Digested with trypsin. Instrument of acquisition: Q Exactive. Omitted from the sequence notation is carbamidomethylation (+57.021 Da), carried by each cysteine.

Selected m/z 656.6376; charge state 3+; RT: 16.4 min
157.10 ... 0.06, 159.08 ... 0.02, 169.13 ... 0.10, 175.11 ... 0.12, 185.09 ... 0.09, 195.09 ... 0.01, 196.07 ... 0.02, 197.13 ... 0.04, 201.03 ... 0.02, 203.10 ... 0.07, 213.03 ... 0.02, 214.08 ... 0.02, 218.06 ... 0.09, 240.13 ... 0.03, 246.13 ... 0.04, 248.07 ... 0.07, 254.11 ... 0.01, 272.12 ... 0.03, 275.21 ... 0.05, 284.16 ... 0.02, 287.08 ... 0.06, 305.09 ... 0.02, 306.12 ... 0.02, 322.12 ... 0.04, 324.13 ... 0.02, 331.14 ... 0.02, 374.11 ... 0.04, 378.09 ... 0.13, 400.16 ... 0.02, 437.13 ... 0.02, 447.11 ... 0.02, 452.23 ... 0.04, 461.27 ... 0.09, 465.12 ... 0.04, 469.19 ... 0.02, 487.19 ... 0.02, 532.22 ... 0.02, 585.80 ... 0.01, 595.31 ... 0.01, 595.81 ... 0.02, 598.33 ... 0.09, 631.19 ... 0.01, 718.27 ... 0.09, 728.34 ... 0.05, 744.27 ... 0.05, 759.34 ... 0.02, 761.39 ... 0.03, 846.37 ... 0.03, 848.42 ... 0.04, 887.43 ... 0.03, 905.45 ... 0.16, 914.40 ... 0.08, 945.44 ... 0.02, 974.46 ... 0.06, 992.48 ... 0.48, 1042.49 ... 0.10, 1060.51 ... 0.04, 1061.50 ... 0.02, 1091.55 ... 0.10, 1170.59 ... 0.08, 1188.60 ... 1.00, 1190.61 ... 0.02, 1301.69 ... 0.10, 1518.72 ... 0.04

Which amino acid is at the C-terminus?
It is lysine (K).

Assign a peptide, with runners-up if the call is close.
TTSCGCLPVSGSYHGEKK
Certainty: 99%
Other possibilities: none

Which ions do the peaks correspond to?
y11 = 1188.60, y9 = 992.48, y8 = 905.45, int(CGC) = 378.09, a2 = 175.11, y10 = 1091.55, y12 = 1301.69, int(PV-CO) = 169.13, int(CG) = 218.06, y5 = 598.33, y4 = 461.27, b2-H2O = 185.09, y11-H2O = 1170.59, b2 = 203.10, int(SC) = 248.07, y9-H2O = 974.46, int(SCG-H2O) = 287.08, y2 = 275.21, y14 = 1518.72, int(SCGC) = 465.12, int(PV) = 197.13, y7 = 848.42, int(HGEK) = 452.23, b3-H2O = 272.12, y6 = 761.39, y8-H2O = 887.43, int(HGE) = 324.13, int(YHGE) = 487.19, int(SCG) = 305.09, int(GCL) = 331.14, int(PVS) = 284.16, int(HGE-H2O) = 306.12, int(HG) = 195.09, y11-H2O²⁺ = 585.80

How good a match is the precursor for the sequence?
A theoretical m/z of 656.6365 puts the error at +1.7 ppm.

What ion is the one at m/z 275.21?
m/z 275.21 is assigned as y2, that is, the last 2 residues (KK), charge 1+.